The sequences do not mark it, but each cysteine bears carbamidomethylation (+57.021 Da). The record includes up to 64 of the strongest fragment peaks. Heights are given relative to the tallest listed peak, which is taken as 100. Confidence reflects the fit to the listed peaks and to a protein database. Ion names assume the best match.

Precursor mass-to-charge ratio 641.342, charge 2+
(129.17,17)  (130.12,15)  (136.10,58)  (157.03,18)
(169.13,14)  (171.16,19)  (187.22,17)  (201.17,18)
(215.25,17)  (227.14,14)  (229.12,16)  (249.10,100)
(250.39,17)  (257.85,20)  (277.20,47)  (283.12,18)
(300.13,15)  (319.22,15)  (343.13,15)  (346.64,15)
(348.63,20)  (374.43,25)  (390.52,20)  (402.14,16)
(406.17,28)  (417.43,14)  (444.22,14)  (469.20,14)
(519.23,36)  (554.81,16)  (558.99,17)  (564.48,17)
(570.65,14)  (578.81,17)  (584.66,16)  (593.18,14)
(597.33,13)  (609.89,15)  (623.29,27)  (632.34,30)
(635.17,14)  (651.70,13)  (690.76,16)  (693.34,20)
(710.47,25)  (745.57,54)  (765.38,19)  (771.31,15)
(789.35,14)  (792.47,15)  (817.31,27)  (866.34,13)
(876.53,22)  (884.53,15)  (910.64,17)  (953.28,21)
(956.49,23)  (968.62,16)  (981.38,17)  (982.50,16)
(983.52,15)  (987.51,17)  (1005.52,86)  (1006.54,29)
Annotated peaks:
519.23 → y5
745.57 → y7 +LL
876.53 → y8 +M
1005.52 → y9 +E
277.20 → b2 +YL
406.17 → b3 +E
987.51 → y9-H2O
249.10 → a2
1006.54 → y9 M+1
Top hit: YLEMLLSVADK [near certain]
Modifications: none | Chemical formula: C58H96N12O18S | Theoretical neutral mass: 1280.6686 Da | Explained intensity: 30% | Bonds covered: 4 of 10 | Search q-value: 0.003 | Observed mass: 1280.669 Da | Order not fixed by the main ion series: Y1-L2, S7-K11

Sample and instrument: Sample from Arabidopsis thaliana. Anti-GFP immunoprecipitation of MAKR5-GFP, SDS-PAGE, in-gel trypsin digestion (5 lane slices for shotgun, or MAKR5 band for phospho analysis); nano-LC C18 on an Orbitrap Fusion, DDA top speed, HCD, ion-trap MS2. Conditions of this sample: treatment: CLE45 peptide; material: roots; dose: 20 nM; time: 3 h treatment; extract: anti-GFP immunoprecipitate, gel lane 15-250 kDa. Peptides were generated by digestion with trypsin. Instrument | Orbitrap Fusion. Fragment masses are of low resolution, good to about 0.5 m/z.